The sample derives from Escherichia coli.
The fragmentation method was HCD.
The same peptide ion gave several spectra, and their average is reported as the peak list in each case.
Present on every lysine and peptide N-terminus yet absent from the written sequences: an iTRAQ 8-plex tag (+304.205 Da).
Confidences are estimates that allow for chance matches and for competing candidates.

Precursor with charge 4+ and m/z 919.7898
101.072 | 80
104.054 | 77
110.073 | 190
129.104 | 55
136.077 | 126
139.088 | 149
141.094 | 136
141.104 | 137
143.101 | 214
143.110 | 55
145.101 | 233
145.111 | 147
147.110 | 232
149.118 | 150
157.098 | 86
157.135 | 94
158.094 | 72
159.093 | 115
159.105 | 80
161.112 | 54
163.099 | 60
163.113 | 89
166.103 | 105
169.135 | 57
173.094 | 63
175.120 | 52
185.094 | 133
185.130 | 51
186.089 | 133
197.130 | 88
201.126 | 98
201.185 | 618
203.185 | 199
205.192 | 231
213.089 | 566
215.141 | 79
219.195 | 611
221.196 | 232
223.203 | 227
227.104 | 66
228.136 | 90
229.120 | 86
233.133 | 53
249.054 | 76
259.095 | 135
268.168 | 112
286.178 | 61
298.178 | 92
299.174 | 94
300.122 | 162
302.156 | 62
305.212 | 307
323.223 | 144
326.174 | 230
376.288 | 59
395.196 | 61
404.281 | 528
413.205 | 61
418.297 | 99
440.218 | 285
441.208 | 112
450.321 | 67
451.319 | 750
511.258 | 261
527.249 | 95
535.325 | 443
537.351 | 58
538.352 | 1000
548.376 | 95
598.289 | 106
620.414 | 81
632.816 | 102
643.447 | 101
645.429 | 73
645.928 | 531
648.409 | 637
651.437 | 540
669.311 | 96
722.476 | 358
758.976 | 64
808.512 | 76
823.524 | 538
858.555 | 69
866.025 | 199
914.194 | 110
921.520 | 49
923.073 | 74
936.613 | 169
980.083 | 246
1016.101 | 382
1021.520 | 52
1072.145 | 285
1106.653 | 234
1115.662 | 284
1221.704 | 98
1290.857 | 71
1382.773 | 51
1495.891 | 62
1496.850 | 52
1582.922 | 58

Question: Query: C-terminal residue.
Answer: Lysine (K)

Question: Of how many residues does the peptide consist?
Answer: It has 26 residues.

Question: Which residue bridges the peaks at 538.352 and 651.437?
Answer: Peak-to-peak difference 113.085; matches leucine or isoleucine (L/I), residue mass 113.084.

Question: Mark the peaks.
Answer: 104.054 Imm-M | 145.101 int TA-CO | 157.098 int SP-CO | 157.135 int AL-CO | 158.094 int NA-CO | 173.094 int TA | 185.094 int SP | 185.130 int AL | 186.089 int NA | 197.130 int LT-H2O | 201.126 int LS | 213.089 int PD | 215.141 int LT | 227.104 int PE | 228.136 int LN | 229.120 int EV | 268.168 int ALT-H2O | 286.178 int ALT | 298.178 int LSP | 299.174 int LNA | 300.122 int SPD | 305.212 tag ion | 326.174 int PEV | 376.288 a1+ | 404.281 b1+ | 413.205 int LSPD | 440.218 int PDLN | 441.208 int PEVD | 451.319 y1+ | 511.258 int PDLNA | 535.325 b2+ | 538.352 y2+ | 620.414 a3+ | 643.447 int PLK | 645.928 b6++ | 648.409 b3+ | 651.437 y3+ | 669.311 int PEVDID | 722.476 y4+ | 758.976 b8++ | 808.512 b9++ | 823.524 y5+ | 858.555 b5+ | 866.025 b10++ | 936.613 y6+ | 980.083 b12++ | 1072.145 b14++ | 1106.653 b15-H2O++ | 1115.662 b15++ | 1221.704 b17++ | 1290.857 b6+

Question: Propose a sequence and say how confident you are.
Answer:
#1 VMIPLKPEVDIDALSPDLNALTAISK, almost certain

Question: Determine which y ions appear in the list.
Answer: y1, y2, y3, y4, y5 and y6.

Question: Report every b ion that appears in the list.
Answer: b1, b2, b3, b5, b6, b8, b9, b10, b12, b14, b15 and b17.

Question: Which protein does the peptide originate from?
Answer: Uncharacterized isomerase YddE (yddE, P37757), residues 164 to 189.

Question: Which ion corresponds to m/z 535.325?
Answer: You are looking at b2+ at m/z 535.325, which corresponds to the first 2 residues (VM), charge 1+.